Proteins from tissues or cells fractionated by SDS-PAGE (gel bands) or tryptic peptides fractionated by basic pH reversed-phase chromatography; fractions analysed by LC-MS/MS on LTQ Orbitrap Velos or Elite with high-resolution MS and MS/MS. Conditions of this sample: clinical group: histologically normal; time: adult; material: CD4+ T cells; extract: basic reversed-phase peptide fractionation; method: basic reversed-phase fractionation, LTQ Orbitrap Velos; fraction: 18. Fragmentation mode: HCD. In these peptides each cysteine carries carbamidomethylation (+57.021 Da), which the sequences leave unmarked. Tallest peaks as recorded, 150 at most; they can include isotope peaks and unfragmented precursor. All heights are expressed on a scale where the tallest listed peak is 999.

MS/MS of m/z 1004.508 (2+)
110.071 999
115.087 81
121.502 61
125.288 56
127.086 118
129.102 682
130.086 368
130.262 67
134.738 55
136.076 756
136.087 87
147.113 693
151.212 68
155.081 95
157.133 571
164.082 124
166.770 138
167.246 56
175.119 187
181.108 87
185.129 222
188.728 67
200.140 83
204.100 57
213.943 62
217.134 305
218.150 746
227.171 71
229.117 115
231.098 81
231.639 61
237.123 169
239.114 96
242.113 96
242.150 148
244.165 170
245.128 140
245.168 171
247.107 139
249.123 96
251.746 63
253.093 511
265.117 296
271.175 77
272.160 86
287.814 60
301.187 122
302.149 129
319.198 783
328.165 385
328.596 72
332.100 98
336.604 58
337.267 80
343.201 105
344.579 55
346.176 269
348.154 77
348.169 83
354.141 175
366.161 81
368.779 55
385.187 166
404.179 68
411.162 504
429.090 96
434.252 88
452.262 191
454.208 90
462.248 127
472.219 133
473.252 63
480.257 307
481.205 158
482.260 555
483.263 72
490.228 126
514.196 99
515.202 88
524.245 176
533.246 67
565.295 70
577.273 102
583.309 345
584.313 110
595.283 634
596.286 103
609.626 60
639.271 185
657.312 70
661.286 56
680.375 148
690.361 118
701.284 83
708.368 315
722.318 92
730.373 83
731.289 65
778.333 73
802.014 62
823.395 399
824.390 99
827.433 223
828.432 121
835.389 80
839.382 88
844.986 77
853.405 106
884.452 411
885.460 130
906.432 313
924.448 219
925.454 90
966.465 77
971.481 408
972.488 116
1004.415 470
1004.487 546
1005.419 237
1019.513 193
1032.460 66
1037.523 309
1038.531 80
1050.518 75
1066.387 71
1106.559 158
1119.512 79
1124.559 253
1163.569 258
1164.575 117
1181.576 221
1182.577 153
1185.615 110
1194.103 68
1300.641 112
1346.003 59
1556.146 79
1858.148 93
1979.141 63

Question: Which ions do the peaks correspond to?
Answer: 110.07 H immonium, 127.09 int. GP-CO, 129.10 y1-H2O, 130.09 y1-NH3, 136.08 Y immonium, 147.11 y1, 155.08 int. GP, 157.13 a2, 185.13 b2, 200.14 y2-H2O, 217.13 int. PF-CO, 218.15 y2, 229.12 int. DL, 237.12 int. TY-CO, 239.11 int. TH, 242.11 int. SGP, 242.15 b3, 245.13 int. PF, 247.11 int. TY-H2O, 249.12 int. FT, 253.09 int. HD, 265.12 int. TY, 272.16 int. IGT, 301.19 y3-H2O, 302.15 int. GPF, 319.20 y3, 328.17 int. PFT-H2O, 343.20 b4, 346.18 int. PFT, 354.14 int. THD, 411.16 int. GTHD, 452.26 a5, 462.25 b5-H2O, 480.26 b5, 481.21 int. HDLD, 482.26 y4, 483.26 y4 isotope, 565.30 y5-H2O, 577.27 b6-H2O, 583.31 y5, 584.31 y5 isotope, 595.28 b6, 596.29 b6 isotope, 680.38 a7, 690.36 b7-H2O, 708.37 b7, 730.37 y6, 823.40 b8, 827.43 y7, 828.43 y7 isotope, 884.45 y8, 885.46 y8 isotope, 906.43 b9-H2O, 924.45 b9, 925.45 b9 isotope, 971.48 y9, 972.49 y9 isotope, 1019.51 b10-H2O, 1037.52 b10, 1038.53 b10 isotope, 1124.56 b11, 1163.57 b12-H2O, 1164.58 b12-H2O isotope, 1181.58 b12, 1182.58 b12 isotope, 1185.62 y11, 1300.64 y12

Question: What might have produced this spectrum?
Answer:
1. AIGTHDLDTLSGPFTYTAK	99%

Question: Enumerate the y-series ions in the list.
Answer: y1, y2, y3, y4, y5, y6, y7, y8, y9, y11 and y12.

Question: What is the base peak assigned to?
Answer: m/z 110.071 corresponds to H immonium, i.e. the immonium ion of histidine.

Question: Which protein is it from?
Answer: Phenylalanine--tRNA ligase beta subunit (FARSB, Q9NSD9), residues 158 to 176.

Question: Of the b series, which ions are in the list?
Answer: b2, b3, b4, b5, b6, b7, b8, b9, b10, b11 and b12.